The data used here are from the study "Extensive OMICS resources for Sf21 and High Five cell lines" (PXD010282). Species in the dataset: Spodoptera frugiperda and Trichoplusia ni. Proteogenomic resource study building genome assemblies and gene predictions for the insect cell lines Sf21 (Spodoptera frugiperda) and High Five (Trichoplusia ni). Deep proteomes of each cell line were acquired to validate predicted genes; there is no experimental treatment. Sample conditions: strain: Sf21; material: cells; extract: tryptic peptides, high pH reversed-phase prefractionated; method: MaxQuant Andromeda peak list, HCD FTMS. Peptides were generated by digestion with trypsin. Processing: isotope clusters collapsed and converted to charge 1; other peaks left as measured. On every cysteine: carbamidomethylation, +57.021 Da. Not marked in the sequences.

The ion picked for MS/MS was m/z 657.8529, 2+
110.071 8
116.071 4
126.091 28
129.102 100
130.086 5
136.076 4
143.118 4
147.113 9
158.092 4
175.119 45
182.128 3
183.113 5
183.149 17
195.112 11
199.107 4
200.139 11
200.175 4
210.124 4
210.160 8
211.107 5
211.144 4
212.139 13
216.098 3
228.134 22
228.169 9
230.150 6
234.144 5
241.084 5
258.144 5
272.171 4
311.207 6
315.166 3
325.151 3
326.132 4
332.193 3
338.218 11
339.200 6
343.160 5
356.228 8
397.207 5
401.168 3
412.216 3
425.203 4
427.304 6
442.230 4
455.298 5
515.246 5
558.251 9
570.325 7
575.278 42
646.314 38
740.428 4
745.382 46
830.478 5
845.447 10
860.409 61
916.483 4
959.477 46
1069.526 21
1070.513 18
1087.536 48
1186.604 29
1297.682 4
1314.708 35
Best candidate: KVQVDVAPTSDR
Match confidence: 99%
Runners-up: none found
Mods: none; Elemental formula: C55H95N17O20; Calculated mass: 1313.6939 Da; Precursor error: -2.0 ppm; Backbone bonds with an ion: 8 of 11; Precursor neutral mass: 1313.691 Da; Residues the ladder does not order: P8-D11
Peak annotations:
y_1-NH3 158.09
y_1 175.12
internal-PT 199.11
internal-VQ-CO 200.14
a_2 200.18
b_2-H2O 210.16
b_2-NH3 211.14
internal-VQ 228.13
b_2 228.17
b_3-H2O 338.22
b_3-NH3 339.20
internal-QVD 343.16
b_3 356.23
internal-PTSD 401.17
a_4 427.30
internal-VQVD 442.23
b_4 455.30
y_5-NH3 558.25
b_5 570.33
y_5 575.28
y_6 646.31
b_7 740.43
y_7 745.38
y_8 860.41
y_9 959.48
y_10-H2O 1069.53
y_10-NH3 1070.51
y_10 1087.54
y_11 1186.60